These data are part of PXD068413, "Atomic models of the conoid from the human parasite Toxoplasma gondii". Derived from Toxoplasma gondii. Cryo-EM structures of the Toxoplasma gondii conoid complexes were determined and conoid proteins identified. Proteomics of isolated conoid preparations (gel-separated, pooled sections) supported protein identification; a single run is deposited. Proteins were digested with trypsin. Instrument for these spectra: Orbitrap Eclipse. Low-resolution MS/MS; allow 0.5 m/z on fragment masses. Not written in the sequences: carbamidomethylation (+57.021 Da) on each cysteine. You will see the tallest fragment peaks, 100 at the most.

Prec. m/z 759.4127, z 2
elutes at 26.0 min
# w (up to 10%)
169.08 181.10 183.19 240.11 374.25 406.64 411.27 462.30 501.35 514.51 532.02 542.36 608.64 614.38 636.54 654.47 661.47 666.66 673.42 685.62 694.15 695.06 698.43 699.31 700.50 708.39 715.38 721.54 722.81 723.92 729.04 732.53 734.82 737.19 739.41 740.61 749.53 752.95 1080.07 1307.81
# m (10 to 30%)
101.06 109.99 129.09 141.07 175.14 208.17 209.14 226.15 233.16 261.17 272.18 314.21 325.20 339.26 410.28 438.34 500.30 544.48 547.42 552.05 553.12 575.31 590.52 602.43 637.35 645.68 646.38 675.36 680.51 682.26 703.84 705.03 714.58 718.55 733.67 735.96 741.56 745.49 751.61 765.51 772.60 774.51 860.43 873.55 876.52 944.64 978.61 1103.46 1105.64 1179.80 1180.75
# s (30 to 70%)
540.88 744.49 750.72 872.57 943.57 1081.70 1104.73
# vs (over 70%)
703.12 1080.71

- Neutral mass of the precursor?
  That works out to 1516.811 Da: (m/z − 1.00728) × 2.

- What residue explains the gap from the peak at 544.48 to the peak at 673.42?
  The observed gap, 128.94, agrees with the residue mass of glutamate (E), 129.04.

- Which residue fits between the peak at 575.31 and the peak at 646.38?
  Measured gap 71.07 versus residue mass 71.04: a match to alanine (A).

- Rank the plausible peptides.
  LPQVHAQAEQIQR [secure]

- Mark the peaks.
  175.14 -> y1, 544.48 -> y4, 673.42 -> y5, 744.49 -> y6, 872.57 -> y7, 943.57 -> y8, 1080.71 -> y9, 540.88 -> y9++, 1179.80 -> y10, 590.52 -> y10++, 1307.81 -> y11, 654.47 -> y11++, 703.12 -> y12++, 339.26 -> b3, 438.34 -> b4, 575.31 -> b5, 646.38 -> b6, 774.51 -> b7, 183.19 -> a2, 410.28 -> a4, 547.42 -> a5, 750.72 -> parent-H2O++, 109.99 -> Imm-H, 745.49 -> y6 iso1, 873.55 -> y7 iso1, 944.64 -> y8 iso1, 1081.70 -> y9 iso1, 1180.75 -> y10 iso1

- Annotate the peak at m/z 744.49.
  m/z 744.49 is y6: the last 6 residues (AEQIQR), charge 1+.

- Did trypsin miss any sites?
  No missed sites.

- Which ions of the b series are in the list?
  b3, b4, b5, b6 and b7.